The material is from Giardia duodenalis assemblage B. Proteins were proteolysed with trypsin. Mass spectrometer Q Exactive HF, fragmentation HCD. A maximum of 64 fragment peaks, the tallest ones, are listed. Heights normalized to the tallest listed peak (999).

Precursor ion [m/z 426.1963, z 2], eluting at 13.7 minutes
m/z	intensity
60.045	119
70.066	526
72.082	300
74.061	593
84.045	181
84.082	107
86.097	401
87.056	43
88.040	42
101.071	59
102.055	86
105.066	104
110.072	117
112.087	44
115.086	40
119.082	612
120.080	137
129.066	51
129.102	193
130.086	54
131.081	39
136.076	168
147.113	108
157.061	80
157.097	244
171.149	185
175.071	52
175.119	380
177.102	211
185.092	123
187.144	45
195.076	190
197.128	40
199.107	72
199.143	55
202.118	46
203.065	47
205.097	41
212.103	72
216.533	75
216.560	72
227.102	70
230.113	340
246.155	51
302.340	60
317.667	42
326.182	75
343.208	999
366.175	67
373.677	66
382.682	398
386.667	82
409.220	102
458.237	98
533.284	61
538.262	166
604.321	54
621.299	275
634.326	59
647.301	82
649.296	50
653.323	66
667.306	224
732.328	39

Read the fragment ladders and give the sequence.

The 2+ precursor ion, m/z 426.1963, has neutral mass 850.378 Da.

The y series goes from the C-terminus, and its starting value is water plus a proton (19.018):
y1 175.119: +156.101 = R
y2 246.155: +71.036 = A
y3 409.220: +163.065 = Y
y4 538.262: +129.042 = E
y5 667.306: +129.044 = E
From the end of the y ladder to the whole peptide (MH+): 184.08 = a gap that could be P + S

That gives [gap 184.08]EEYAR; these steps do not settle the rest.

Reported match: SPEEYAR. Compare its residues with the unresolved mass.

The gap of 184.08 is SP, calculated 184.085.
Calculated mass 850.382 Da; observed 850.378 Da.

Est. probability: 99%
Marked peaks: 60.045 (a1); 70.066 (imm. P); 84.045 (imm. E-H2O); 102.055 (imm. E); 112.087 (imm. R-NH3); 136.076 (imm. Y); 157.097 (a2); 175.119 (y1); 185.092 (b2); 246.155 (y2); 373.677 (y6-H2O++); 382.682 (y6++); 409.220 (y3); 538.262 (y4); 649.296 (y5-H2O); 667.306 (y5)